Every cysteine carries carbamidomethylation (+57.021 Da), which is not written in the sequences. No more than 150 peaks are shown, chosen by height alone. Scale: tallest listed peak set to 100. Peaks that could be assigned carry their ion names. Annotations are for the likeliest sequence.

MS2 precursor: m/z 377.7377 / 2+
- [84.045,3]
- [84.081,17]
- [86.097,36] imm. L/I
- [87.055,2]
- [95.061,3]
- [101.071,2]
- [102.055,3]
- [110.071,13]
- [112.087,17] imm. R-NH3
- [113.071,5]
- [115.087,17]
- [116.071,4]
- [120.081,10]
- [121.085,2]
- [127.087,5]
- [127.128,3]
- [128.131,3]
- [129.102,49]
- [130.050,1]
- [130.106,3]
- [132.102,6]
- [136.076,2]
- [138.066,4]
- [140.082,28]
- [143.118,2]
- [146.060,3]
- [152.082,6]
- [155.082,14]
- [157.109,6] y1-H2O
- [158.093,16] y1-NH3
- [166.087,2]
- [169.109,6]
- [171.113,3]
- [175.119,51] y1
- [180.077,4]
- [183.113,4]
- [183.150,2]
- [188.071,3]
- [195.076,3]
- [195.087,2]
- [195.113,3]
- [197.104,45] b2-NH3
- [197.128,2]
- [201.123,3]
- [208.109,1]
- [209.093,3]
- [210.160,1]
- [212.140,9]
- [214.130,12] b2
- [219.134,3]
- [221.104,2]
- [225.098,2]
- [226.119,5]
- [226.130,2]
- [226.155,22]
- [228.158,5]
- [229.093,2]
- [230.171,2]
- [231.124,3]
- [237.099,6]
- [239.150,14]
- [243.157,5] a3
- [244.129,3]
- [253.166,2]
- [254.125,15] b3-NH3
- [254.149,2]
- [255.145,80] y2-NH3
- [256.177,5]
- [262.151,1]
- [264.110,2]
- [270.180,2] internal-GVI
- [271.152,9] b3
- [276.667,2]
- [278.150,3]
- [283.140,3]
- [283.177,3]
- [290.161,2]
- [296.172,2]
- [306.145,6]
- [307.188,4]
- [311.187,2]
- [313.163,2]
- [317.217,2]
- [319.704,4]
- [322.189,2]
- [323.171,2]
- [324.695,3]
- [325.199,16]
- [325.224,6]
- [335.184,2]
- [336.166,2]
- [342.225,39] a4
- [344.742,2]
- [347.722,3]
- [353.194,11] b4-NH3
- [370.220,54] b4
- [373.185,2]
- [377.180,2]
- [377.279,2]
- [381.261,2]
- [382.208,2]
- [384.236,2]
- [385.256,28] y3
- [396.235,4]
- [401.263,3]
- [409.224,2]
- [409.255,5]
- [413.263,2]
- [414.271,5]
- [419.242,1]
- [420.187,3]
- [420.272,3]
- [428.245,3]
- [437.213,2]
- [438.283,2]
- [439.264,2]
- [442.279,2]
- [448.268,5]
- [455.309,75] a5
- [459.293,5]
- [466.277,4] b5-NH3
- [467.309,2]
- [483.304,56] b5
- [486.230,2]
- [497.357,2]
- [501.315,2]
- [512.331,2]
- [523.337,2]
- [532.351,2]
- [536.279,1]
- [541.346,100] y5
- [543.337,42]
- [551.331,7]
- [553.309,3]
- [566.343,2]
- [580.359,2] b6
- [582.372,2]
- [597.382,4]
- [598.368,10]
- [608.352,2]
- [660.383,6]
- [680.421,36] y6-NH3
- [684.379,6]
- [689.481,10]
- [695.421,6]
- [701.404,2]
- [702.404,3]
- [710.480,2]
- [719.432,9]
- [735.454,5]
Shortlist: {"GRGVIPR": "secure"}
Chemical formula: C32H59N13O8
Calculated mass: 753.4610 Da
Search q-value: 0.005
Protein: Probable electron transfer flavoprotein subunit alpha, mitochondrial (F27D4.1, Q93615)
Residues: 117-123
Species: Caenorhabditis elegans
Measured neutral mass: 753.461 Da
Cleavage: one end was not made by the enzyme
Residues the ladder does not order: G1-R2

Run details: Derived from Caenorhabditis elegans. Experimental condition: strain: syp-4::ha(ie29); gfp::cosa-1(meIs8); genotype: HA-tagged SYP-4, GFP-tagged COSA-1; material: meiotic nuclei from germline; time: young adult (48 hours after L1); medium: peptone-enriched nematode growth medium with E. coli OP50; treatment: bait: anti-HA antibody (SYP-4::HA); extract: anti-HA immunoprecipitation, in-gel digestion. Proteolysis: chymotrypsin.